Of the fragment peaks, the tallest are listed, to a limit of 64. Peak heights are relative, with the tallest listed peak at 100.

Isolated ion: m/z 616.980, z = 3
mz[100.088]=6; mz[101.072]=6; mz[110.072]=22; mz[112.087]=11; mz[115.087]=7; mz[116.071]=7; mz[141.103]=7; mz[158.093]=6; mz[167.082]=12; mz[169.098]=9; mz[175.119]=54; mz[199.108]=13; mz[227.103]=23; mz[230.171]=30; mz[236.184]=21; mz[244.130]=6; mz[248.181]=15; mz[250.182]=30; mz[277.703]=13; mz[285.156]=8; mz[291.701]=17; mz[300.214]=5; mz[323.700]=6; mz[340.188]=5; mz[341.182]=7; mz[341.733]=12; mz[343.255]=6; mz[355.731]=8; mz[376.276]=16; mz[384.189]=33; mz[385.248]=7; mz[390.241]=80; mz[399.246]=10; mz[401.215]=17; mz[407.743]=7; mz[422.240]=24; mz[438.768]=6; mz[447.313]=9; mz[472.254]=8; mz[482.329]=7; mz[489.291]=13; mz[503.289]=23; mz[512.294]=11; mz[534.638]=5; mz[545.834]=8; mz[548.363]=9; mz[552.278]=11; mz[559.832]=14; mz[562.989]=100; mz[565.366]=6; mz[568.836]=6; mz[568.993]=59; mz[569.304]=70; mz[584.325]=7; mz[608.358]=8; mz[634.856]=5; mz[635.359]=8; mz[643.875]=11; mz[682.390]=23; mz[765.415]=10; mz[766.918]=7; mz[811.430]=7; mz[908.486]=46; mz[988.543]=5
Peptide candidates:
1) (+229.16)-LRM(+15.99)QS(+79.97)PELPAPER	almost certain, 99%
Molecular formula: C73[13C]4H131N21[15N]O26PS; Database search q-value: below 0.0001; Protein match: Protein scribble homolog (Scrib, Q80U72); Protein positions: 1481-1493; Species: Mus musculus; Neutral mass: 1847.918 Da
Ions assigned: 101.072 = imm Q, 112.087 = imm R-NH3, 158.093 = y1-NH3, 175.119 = y1, 230.171 = whole tag, 250.182 = b2^2, 285.156 = y5^2, 323.700 = b3^2, 340.188 = int. PEL, 343.255 = b1, 384.189 = y3-NH3, 401.215 = y3, 422.240 = b5-H3PO4^2, 472.254 = y4, 482.329 = b2-NH3, 552.278 = y5-NH3, 569.304 = y5, 584.325 = p-H3PO4^3, 682.390 = y6, 811.430 = y7, 908.486 = y8

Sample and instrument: Taxon: Mus musculus. Recorded for this sample: method: TMT labelled, phosphopeptide enrichment, LC-MS/MS. enzyme=trypsin. Fragmentation mode: HCD.